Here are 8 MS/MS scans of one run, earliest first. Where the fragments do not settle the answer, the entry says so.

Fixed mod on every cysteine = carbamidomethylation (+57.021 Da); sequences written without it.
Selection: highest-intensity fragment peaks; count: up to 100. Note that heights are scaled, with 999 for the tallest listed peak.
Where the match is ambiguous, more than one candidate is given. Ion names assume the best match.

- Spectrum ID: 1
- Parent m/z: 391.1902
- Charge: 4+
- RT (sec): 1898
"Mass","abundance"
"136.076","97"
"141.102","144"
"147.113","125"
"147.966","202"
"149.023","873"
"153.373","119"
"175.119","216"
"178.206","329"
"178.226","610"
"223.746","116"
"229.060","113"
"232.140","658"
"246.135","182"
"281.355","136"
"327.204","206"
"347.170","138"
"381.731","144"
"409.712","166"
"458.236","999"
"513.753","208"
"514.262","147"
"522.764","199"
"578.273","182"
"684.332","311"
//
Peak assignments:
y1: 175.119
y2: 232.140
y3: 347.170
y7++: 409.712
y8++: 458.236
y9++: 522.764
y9-H2O++: 513.753
y10-NH3++: 578.273
internal PVRTDD: 684.332
Rank 1: M(ox)K(gg)QEPVRTDDGR, confident
Bond coverage: 6 of 11

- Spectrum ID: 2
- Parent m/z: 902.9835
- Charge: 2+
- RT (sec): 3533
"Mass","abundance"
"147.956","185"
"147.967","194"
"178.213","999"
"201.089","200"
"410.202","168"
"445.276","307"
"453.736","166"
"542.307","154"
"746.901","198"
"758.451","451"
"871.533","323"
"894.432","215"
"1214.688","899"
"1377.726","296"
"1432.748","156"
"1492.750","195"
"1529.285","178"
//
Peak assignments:
y4: 445.276
y6: 758.451
y7: 871.533
y10: 1214.688
y11: 1377.726
b2: 201.089
b4-H2O: 410.202
Rank 1: EAINYSQQLAK(gg)ANLK, fairly confident
Bond coverage: 6 of 14

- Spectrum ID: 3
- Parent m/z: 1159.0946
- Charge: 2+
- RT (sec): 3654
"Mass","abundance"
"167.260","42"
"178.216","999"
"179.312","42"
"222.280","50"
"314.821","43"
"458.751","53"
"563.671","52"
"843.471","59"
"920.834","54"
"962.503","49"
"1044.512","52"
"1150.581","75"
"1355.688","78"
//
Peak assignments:
y9: 843.471
y14: 1355.688
b7: 962.503
prec-NH3++: 1150.581
Rank 1: K(gg)EVKYEAPQATDGLAGALDAR, tentative / KEVK(gg)YEAPQATDGLAGALDAR, doubtful

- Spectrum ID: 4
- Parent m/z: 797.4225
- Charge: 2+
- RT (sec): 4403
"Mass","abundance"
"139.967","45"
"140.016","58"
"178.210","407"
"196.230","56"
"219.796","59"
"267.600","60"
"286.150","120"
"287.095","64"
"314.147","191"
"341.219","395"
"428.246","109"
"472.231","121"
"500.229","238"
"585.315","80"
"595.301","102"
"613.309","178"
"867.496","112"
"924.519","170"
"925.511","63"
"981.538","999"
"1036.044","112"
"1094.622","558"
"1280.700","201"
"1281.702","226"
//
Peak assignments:
y3: 341.219
y4: 428.246
y9: 867.496
y10: 924.519
y11: 981.538
y12: 1094.622
y13: 1280.700
b5: 314.147
b6: 500.229
b7: 613.309
b7-H2O: 595.301
a5: 286.150
a6: 472.231
a7: 585.315
y13 isotope: 1281.702
Rank 1: GGAGAWLGGPAASLSPPK, fairly confident
Bond coverage: 7 of 17

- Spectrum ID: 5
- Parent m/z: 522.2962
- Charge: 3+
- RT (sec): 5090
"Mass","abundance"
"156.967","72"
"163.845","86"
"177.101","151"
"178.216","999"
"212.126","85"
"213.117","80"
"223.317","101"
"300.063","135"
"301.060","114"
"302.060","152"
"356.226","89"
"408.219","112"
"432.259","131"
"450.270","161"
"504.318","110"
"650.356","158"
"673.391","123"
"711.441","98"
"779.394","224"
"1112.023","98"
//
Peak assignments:
y3: 408.219
y5: 650.356
y6: 779.394
b5: 673.391
a2: 177.101
Rank 1: GFLK(gg)LIEIENFK, fairly confident
Bond coverage: 4 of 11

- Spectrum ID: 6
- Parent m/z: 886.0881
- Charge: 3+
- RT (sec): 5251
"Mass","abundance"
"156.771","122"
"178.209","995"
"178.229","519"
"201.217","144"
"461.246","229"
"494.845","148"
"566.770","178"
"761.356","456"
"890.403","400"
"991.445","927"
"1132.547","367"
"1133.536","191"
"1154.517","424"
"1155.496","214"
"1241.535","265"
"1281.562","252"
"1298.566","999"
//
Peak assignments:
y4: 461.246
y7: 761.356
y8: 890.403
y9: 991.445
y10: 1154.517
y11: 1241.535
y12: 1298.566
b10: 1132.547
b10++: 566.770
Rank 1: SDAASK(gg)VMVELLGSYTEDNASQAR, fairly confident
Bond coverage: 8 of 23

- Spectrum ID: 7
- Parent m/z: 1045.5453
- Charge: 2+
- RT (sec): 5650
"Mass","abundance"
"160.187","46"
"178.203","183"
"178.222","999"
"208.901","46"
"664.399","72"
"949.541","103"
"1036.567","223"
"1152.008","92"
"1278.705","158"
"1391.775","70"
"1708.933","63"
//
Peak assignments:
y6: 664.399
y9: 949.541
y10: 1036.567
y11: 1278.705
y12: 1391.775
Rank 1: GTYTEFLK(gg)SGIDFGSLLK, fairly confident
Bond coverage: 5 of 17

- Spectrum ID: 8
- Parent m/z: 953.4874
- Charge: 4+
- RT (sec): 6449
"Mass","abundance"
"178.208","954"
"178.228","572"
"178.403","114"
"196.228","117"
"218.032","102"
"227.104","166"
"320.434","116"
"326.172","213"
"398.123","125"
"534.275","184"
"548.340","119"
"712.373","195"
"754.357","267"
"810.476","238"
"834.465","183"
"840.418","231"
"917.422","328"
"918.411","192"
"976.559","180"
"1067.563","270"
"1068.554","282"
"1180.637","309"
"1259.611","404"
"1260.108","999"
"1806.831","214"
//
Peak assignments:
y4: 534.275
y6: 754.357
y7: 917.422
y14: 1806.831
y20++: 1259.611
b7: 810.476
b9: 1067.563
b10: 1180.637
internal PEV: 326.172
internal PEVCLL: 712.373
y20++ isotope: 1260.108
Rank 1: ILLLQNDPCLLPEVCLLYNK(gg)GEALYGYCNLK, fairly confident
Bond coverage: 8 of 30

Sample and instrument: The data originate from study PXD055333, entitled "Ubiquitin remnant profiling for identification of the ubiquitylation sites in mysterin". Sample organism: Homo sapiens. Conditions of this sample: strain: HEK293T; material: cells; extract: K-ε-GG ubiquitin remnant peptide enrichment. Digestion of the proteins employed trypsin. The mass spectrometer used was Orbitrap Fusion Lumos, with HCD as the fragmentation method.